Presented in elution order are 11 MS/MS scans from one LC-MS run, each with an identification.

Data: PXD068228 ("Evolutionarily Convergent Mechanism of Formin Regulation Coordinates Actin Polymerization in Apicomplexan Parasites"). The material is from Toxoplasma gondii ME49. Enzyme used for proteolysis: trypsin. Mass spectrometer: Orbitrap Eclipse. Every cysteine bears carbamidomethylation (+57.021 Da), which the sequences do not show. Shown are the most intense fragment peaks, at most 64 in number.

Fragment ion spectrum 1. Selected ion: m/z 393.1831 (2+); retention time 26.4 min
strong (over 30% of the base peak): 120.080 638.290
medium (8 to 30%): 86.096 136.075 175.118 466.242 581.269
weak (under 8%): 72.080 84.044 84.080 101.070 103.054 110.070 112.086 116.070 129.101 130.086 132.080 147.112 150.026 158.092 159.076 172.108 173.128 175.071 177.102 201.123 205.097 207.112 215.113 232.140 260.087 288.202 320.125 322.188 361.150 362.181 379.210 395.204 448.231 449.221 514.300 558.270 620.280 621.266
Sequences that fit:
1) FGDSFGR (prob. 99%)
Fragment assignments: imm(F) 120.080 | y6 638.290 | y4 466.242 | y5 581.269 | y1 175.118 | a2 177.102 | b2 205.097 | y1-NH3 158.092 | y2-NH3 215.113 | y3 379.210 | y2 232.140 | y6-H2O 620.280 | y3-NH3 362.181 | imm(R-NH3) 112.086 | GDS internal 260.087 | y6-NH3 621.266 | y4-H2O 448.231 | y4-NH3 449.221 | b3 320.125

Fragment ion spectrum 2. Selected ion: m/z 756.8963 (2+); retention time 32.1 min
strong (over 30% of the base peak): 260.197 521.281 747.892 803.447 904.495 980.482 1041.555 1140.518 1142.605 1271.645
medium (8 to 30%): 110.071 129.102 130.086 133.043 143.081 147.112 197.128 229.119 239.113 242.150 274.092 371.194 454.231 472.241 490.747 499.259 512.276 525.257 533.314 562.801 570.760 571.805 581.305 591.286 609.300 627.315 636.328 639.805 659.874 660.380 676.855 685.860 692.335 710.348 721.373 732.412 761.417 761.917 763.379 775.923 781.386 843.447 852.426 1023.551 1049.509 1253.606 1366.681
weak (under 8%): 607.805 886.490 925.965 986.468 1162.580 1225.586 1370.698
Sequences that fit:
1) AAVETHTAAQCILK (prob. 99%)
Fragment assignments: y8 904.495 | y9 1041.555 | prec-H2O++ 747.892 | y7 803.447 | y10 1142.605 | b10 980.482 | b11 1140.518 | y11 1271.645 | y9++ 521.281 | y2 260.197 | y10++ 571.805 | b12 1253.606 | b9 852.426 | y6 732.412 | y12++ 685.860 | y10-H2O++ 562.801 | b3 242.150 | b7 710.348 | y1 147.112 | y11++ 636.328 | b8 781.386 | y12-H2O++ 676.855 | b6-H2O 591.286 | b6 609.300 | y1-H2O 129.102 | y11-H2O++ 627.315 | y4 533.314 | imm(H) 110.071 | a6 581.305 | b11++ 570.760 | TH internal 239.113 | y13++ 721.373 | y9-H2O++ 512.276 | b13 1366.681 | imm(C(cam)) 133.043 | b8-H2O 763.379 | y1-NH3 130.086 | b2 143.081 | b5-H2O 454.231 | y9-H2O 1023.551 | b4 371.194 | b7-H2O 692.335 | VE internal 229.119 | b5 472.241 | b10++ 490.747 | y8-H2O 886.490

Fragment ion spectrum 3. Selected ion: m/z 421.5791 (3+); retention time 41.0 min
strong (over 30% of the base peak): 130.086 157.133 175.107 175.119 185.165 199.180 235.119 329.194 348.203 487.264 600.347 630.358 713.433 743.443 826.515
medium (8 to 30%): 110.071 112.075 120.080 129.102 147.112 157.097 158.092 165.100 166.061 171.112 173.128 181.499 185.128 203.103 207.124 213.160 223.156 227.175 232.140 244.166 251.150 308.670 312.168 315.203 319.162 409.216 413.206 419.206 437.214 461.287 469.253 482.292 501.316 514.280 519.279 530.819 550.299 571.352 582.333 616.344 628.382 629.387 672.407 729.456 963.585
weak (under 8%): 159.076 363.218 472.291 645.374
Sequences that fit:
1) TTPHILIGTPGR (prob. 99%)
Fragment assignments: y5 487.264 | y3 329.194 | y7 713.433 | y8 826.515 | y6 600.347 | a2 175.107 | y1 175.119 | PHI internal 348.203 | imm(H) 110.071 | y5-H2O 469.253 | y3-NH3 312.168 | b2 203.103 | PHIL internal 461.287 | y2 232.140 | b5 550.299 | y3++ 165.100 | b4 437.214 | y6-H2O 582.333 | y1-NH3 158.092 | b4-H2O 419.206 | y9++ 482.292 | y10++ 530.819 | y9 963.585 | b6-H2O 645.374

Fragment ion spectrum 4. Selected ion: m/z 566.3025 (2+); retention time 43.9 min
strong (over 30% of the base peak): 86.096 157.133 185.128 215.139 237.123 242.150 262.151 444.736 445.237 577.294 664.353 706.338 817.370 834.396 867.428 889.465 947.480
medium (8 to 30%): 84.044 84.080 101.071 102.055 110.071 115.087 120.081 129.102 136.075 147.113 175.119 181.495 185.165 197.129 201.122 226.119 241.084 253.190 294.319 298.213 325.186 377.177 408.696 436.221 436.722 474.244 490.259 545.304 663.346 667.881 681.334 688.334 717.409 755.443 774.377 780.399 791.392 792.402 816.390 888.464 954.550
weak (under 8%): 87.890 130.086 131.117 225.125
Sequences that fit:
1) ALLQESIDSR (prob. 99%)
Fragment assignments: y6 706.338 | y8 947.480 | y7 834.396 | a2 157.133 | imm(L/I) 86.096 | y2 262.151 | b2 185.128 | y5 577.294 | y7-NH3 817.370 | LQ internal 242.150 | y1 175.119 | y3 377.177 | y7-H2O++ 408.696 | imm(Q) 101.071 | SI internal 201.122 | b3 298.213 | y4 490.259 | imm(E) 102.055 | y8++ 474.244 | imm(E-H2O) 84.044 | y7-H2O 816.390

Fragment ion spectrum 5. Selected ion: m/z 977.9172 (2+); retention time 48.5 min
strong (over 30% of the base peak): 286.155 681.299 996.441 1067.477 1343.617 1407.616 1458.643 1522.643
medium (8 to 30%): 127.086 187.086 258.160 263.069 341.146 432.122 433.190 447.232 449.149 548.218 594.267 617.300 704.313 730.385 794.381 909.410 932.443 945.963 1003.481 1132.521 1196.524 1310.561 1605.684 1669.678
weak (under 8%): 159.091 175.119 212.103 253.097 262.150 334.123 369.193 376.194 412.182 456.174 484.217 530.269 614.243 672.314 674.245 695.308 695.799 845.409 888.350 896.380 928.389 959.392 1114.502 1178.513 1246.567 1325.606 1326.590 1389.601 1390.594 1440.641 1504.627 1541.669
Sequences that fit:
1) VWM(ox)DPNEASDISM(ox)ANSR (prob. 99%)
Fragment assignments: y13 1407.616 | y13-CH4SO 1343.617 | y9 996.441 | y14 1522.643 | b2 286.155 | y10 1067.477 | y6 681.299 | y14-CH4SO 1458.643 | y10-CH4SO 1003.481 | y9-CH4SO 932.443 | y13++ 704.313 | a2 258.160 | y7 794.381 | WM(ox)D internal 449.149 | b4 548.218 | y6-CH4SO 617.300 | y8 909.410 | y11 1196.524 | b3 433.190 | y15-CH4SO 1605.684 | y7-CH4SO 730.385 | y4 447.232 | PNE internal 341.146 | M(ox)D internal 263.069 | y12 1310.561 | y11-CH4SO 1132.521 | y15 1669.678 | y5 594.267 | y13-NH3 1390.594 | y12-CH4SO 1246.567 | y8-CH4SO 845.409 | y3 376.194 | imm(W) 159.091 | y13-H2O++ 695.308 | y2 262.150 | PNEA internal 412.182 | PN internal 212.103 | y13-H2O 1389.601 | WM(ox) internal 334.123 | y11-H2O 1178.513 | y1 175.119 | b8 959.392 | PNEASD internal 614.243 | b3-CH4SO 369.193 | b7 888.350 | y16-CH4SO++ 896.380 | y13-NH3++ 695.799 | y13-CH4SO++ 672.314 | y14-H2O 1504.627 | b4-CH4SO 484.217 | y16++ 928.389 | y5-CH4SO 530.269 | DPNE internal 456.174

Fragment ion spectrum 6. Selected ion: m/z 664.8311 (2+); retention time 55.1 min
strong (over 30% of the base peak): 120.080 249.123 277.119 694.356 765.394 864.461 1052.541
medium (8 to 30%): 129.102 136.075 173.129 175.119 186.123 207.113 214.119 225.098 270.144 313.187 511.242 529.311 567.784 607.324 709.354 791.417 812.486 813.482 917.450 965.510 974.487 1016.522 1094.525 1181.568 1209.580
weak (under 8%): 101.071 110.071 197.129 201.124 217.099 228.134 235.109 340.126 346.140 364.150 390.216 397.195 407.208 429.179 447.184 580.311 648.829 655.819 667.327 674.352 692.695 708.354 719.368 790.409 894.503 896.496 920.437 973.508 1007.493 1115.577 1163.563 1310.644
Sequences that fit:
1) FESTVASSITMR (prob. 99%)
Fragment assignments: y7 765.394 | y10 1052.541 | imm(F) 120.080 | a2 249.123 | y8 864.461 | y6 694.356 | b2 277.119 | y9 965.510 | y5 607.324 | y1 175.119 | TV-CO internal 173.129 | b3-H2O 346.140 | b4-H2O 447.184 | prec-H2O++ 655.819 | y3 407.208 | y11-H2O 1163.563 | b3 364.150 | TV internal 201.124

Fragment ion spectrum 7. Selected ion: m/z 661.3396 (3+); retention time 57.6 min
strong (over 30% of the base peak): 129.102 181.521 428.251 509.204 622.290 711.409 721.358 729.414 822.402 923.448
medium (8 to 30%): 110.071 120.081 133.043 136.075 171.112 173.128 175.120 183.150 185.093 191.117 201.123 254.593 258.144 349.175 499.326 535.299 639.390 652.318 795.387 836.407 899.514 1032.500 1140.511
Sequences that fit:
1) KLASVETLGCTTVICSDK (prob. 99%)
Fragment assignments: y5 622.290 | y7 822.402 | b7 729.414 | y4 509.204 | y6 721.358 | y8 923.448 | b7-H2O 711.409 | y1-H2O 129.102 | y10 1140.511 | TV internal 201.123 | TV-CO internal 173.128 | y3 349.175 | b9 899.514 | b5 499.326 | imm(C(cam)) 133.043 | ASV internal 258.144 | LG internal 171.112

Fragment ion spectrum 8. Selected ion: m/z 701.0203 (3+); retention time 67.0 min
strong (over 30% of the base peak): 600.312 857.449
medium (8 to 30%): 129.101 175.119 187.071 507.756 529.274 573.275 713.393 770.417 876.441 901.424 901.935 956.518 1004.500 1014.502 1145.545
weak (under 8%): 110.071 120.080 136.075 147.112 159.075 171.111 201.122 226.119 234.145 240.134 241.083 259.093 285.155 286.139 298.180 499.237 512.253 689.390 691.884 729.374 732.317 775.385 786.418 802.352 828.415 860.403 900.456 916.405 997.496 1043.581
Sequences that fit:
1) DAVKPQFNNMVSGIAPQER (prob. 99%)
Fragment assignments: y8 857.449 | y5 600.312 | y7 770.417 | b9 1014.502 | y9 956.518 | y4 529.274 | b9++ 507.756 | b10++ 573.275 | b10 1145.545 | y1 175.119 | y6 713.393 | b2 187.071 | y4-NH3 512.253 | b8 900.456 | PQFNNM internal 732.317 | imm(F) 120.080 | b9-NH3++ 499.237 | PQ internal 226.119 | a2 159.075 | b7 786.418 | b3 286.139 | AV internal 171.111

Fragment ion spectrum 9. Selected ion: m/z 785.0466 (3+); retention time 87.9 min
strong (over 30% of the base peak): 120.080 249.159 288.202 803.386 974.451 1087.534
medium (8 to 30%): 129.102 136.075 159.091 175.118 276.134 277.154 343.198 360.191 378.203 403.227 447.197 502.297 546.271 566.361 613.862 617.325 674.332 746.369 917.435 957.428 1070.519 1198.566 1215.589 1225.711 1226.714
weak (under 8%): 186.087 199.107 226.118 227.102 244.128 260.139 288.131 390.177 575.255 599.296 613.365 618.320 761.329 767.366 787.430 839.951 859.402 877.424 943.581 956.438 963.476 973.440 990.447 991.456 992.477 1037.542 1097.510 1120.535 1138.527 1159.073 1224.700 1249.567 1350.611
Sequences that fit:
1) LYTWGAGQNFQLGNGEDVDIR (prob. 99%)
Fragment assignments: y9 974.451 | y2 288.202 | y10 1087.534 | a2 249.159 | y7 803.386 | imm(F) 120.080 | imm(Y) 136.075 | y8 917.435 | y9-NH3 957.428 | y5 617.325 | b2 277.154 | y4 502.297 | b3 378.203 | y1 175.118 | y11-NH3 1198.566 | y10-NH3 1070.519 | y11 1215.589 | y3 403.227 | b4-H2O 546.271 | b3-H2O 360.191 | b6-H2O 674.332 | y6 746.369 | imm(W) 159.091 | FQ internal 276.134 | GQNF internal 447.197 | b9-H2O 973.440 | b8 877.424 | b9 991.456 | b10 1138.527 | TW-CO internal 260.139 | GQ internal 186.087 | QNF internal 390.177 | TW internal 288.131 | b8-H2O 859.402 | y9-H2O 956.438 | b11-NH3 1249.567 | y11-H2O++ 599.296

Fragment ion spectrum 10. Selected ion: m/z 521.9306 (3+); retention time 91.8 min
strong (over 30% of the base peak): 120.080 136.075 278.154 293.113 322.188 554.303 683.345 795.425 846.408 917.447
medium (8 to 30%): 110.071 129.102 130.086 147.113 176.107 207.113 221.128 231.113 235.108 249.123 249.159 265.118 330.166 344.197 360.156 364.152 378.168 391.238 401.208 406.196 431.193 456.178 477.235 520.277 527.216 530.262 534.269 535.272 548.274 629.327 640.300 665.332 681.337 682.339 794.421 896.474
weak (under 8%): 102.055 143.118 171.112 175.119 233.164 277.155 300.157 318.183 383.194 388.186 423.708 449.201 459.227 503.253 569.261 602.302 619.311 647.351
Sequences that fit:
1) FTEVAVAYEYLMK (prob. 99%)
Fragment assignments: imm(Y) 136.075 | imm(F) 120.080 | y6 846.408 | y5 683.345 | y7 917.447 | y2 278.154 | y4 554.303 | YE internal 293.113 | a2 221.128 | b5 548.274 | y9-H2O++ 535.272 | AY-CO internal 207.113 | b2-H2O 231.113 | b4 477.235 | b3 378.168 | y3 391.238 | y1 147.113 | b2 249.123 | b3-H2O 360.156 | YEY internal 456.178 | b5-H2O 530.262 | YE-CO internal 265.118 | TEV internal 330.166 | y1-H2O 129.102 | EYL internal 406.196 | y5-H2O 665.332 | AYE internal 364.152 | AY internal 235.108 | AYEY internal 527.216 | y1-NH3 130.086 | a5 520.277 | b6-H2O 629.327 | YL-CO internal 249.159 | EYL-H2O internal 388.186 | VA internal 171.112 | YL internal 277.155 | YEYL internal 569.261 | y7++ 459.227 | EVA internal 300.157 | VA-CO internal 143.118 | imm(E) 102.055 | y6++ 423.708

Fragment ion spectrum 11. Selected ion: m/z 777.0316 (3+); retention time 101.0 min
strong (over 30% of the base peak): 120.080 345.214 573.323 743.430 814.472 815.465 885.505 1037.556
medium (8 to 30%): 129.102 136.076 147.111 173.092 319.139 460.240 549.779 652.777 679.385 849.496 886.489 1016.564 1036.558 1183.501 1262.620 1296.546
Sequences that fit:
1) GFNAQTGEYVDMMAAGIIDPTK (prob. 90%)
Fragment assignments: y3 345.214 | y7 743.430 | y9 885.505 | y8 814.472 | imm(F) 120.080 | y5 573.323 | y12 1262.620 | y10 1016.564 | y4 460.240 | imm(Y) 136.076 | b3 319.139 | y1 147.111 | y1-H2O 129.102